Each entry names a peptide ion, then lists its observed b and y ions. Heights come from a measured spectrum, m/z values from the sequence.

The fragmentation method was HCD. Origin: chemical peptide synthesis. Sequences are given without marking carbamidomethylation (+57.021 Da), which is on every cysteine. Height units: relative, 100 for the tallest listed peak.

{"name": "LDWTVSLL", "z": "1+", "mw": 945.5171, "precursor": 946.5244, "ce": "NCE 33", "ms2": [[516.2453,100,"b(4)"],[615.3137,16,"b(5)"],[702.3457,9,"b(6)"],[229.1183,4,"b(2)"],[815.4298,4,"b(7)"]]}

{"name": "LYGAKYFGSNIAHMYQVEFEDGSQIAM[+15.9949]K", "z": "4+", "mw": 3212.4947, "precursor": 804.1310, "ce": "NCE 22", "ms2": [[1036.9985,100,"b(18) 2+"],[972.4773,52,"b(17) 2+"],[922.9431,48,"b(16) 2+"],[865.4084,39,"y(8)"],[750.3815,28,"y(7)"],[1110.5327,22,"b(19) 2+"],[691.6682,19,"b(18) 3+"],[365.1853,17,"y(3)"],[994.4510,17,"y(9)"],[571.2634,16,"y(10) 2+"],[615.6312,16,"b(16) 3+"],[1141.5194,16,"y(10)"],[147.1128,14,"y(1)"],[294.1482,13,"y(2)"],[693.3600,11,"y(6)"],[478.2694,10,"y(4)"],[858.9138,10,"b(15) 2+"],[606.3279,9,"y(5)"],[1175.0541,9,"b(20) 2+"],[497.7291,4,"y(9) 2+"],[783.7051,4,"b(20) 3+"],[912.7515,4,"b(24) 3+"],[950.4462,4,"b(25) 3+"],[1232.5675,4,"b(21) 2+"],[1270.5620,4,"y(11)"],[277.1547,3,"b(2)"],[433.2078,3,"y(8) 2+"],[777.3821,3,"b(14) 2+"],[870.0653,3,"b(23) 3+"]]}

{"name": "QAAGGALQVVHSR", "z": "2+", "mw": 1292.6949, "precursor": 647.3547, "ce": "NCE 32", "ms2": [[1094.6066,100,"y(11)"],[725.4053,95,"y(6)"],[1023.5694,78,"y(10)"],[399.2099,73,"y(3)"],[498.2783,68,"y(4)"],[838.4894,68,"y(7)"],[597.3467,62,"y(5)"],[200.1030,51,"b(2)"],[262.1510,35,"y(2)"],[966.5479,35,"y(9)"],[271.1401,32,"b(3)"],[547.8069,32,"y(11) 2+"],[909.5265,24,"y(8)"],[512.2883,19,"y(10) 2+"],[175.1190,14,"y(1)"],[583.3254,14,"y(12) 2+"],[419.7483,11,"y(7) 2+"],[483.7776,11,"y(9) 2+"],[1165.6437,11,"y(12)"],[456.2201,8,"b(6)"],[569.3042,8,"b(7)"],[328.1616,5,"b(4)"],[385.1830,5,"b(5)"],[455.2669,5,"y(8) 2+"],[363.2063,3,"y(6) 2+"],[796.4312,3,"b(9)"]]}

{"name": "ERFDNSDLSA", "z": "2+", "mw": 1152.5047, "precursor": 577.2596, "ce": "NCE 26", "ms2": [[864.3483,100,"b(7)"],[977.4323,83,"b(8)"],[177.0870,55,"y(2)"],[532.7358,19,"b(9) 2+"],[432.6778,13,"b(7) 2+"],[489.2198,6,"b(8) 2+"],[662.2892,5,"b(5)"],[749.3213,5,"b(6)"],[548.2463,4,"b(4)"],[1064.4644,4,"b(9)"],[290.1711,3,"y(3)"],[286.1510,2,"b(2)"],[375.1643,2,"b(6) 2+"],[492.2300,1,"y(5)"]]}

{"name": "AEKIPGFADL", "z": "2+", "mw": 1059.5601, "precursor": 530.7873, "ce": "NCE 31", "ms2": [[619.3086,100,"y(6)"],[442.2660,98,"b(4)"],[247.1288,82,"y(2)"],[132.1019,72,"y(1)"],[201.0870,39,"b(2)"],[329.1819,31,"b(3)"],[860.4876,31,"y(8)"],[814.4457,25,"b(8)"],[743.4086,24,"b(7)"],[929.4727,24,"b(9)"]]}

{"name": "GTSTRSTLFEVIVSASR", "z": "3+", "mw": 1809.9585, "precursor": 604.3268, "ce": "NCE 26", "ms2": [[519.2885,100,"y(5)"],[632.3726,70,"y(6)"],[420.2201,59,"y(4)"],[1080.5320,42,"b(10)"],[590.3038,35,"b(11) 2+"],[540.7697,30,"b(10) 2+"],[1179.6005,28,"b(11)"],[731.4410,26,"y(7)"],[804.4210,19,"b(8)"],[333.1881,17,"y(3)"],[860.4836,13,"y(8)"],[951.4894,12,"b(9)"],[646.8459,11,"b(12) 2+"],[262.1510,5,"y(2)"],[316.6899,5,"y(6) 2+"],[476.2484,5,"b(9) 2+"],[691.3369,5,"b(7)"],[175.1190,4,"y(1)"],[826.9520,4,"y(15) 2+"],[1007.5520,3,"y(9)"],[1292.6844,3,"b(12)"],[260.1479,2,"y(5) 2+"],[366.2242,2,"y(7) 2+"],[159.0764,1,"b(2)"],[503.2572,1,"b(5)"],[504.2797,1,"y(9) 2+"]]}

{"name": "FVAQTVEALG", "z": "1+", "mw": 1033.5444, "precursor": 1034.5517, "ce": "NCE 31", "ms2": [[247.1441,100,"b(2)"],[547.2875,68,"b(5)"],[446.2398,56,"b(4)"],[318.1812,53,"b(3)"],[775.3985,31,"b(7)"],[646.3559,27,"b(6)"],[846.4356,26,"b(8)"],[189.1234,9,"y(2)"]]}

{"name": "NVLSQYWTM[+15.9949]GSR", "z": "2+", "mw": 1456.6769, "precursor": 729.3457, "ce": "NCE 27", "ms2": [[214.1186,100,"b(2)"],[1131.4888,100,"y(9)"],[1244.5729,68,"y(10)"],[916.3982,65,"y(7)"],[753.3348,55,"y(6)"],[327.2027,44,"b(3)"],[567.2555,34,"y(5)"],[1044.4568,32,"y(8)"],[175.1190,16,"y(1)"],[466.2079,15,"y(4)"],[622.7900,15,"y(10) 2+"],[319.1725,11,"y(3)"],[705.3566,11,"b(6)"],[414.2347,10,"b(4)"],[566.2480,6,"y(9) 2+"],[1139.5190,6,"b(9)"],[522.7320,5,"y(8) 2+"],[542.2933,5,"b(5)"],[377.1711,3,"y(6) 2+"],[891.4359,3,"b(7)"]]}

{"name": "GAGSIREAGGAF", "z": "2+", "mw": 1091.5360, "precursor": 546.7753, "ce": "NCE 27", "ms2": [[166.0863,100,"y(1)"],[927.4643,99,"b(11)"],[856.4272,44,"b(10)"],[964.4847,25,"y(10)"],[799.4057,24,"b(9)"],[237.1234,23,"y(2)"],[707.3471,21,"y(7)"],[742.3842,21,"b(8)"],[820.4312,13,"y(8)"],[464.2358,11,"b(11) 2+"],[129.0659,10,"b(2)"],[428.7172,10,"b(10) 2+"],[186.0873,9,"b(3)"],[907.4632,7,"y(9)"],[273.1194,6,"b(4)"],[386.2034,6,"b(5)"],[542.3045,6,"b(6)"],[671.3471,6,"b(7)"],[351.1663,5,"y(4)"],[294.1448,3,"y(3)"],[482.7460,3,"y(10) 2+"],[400.2065,2,"b(9) 2+"]]}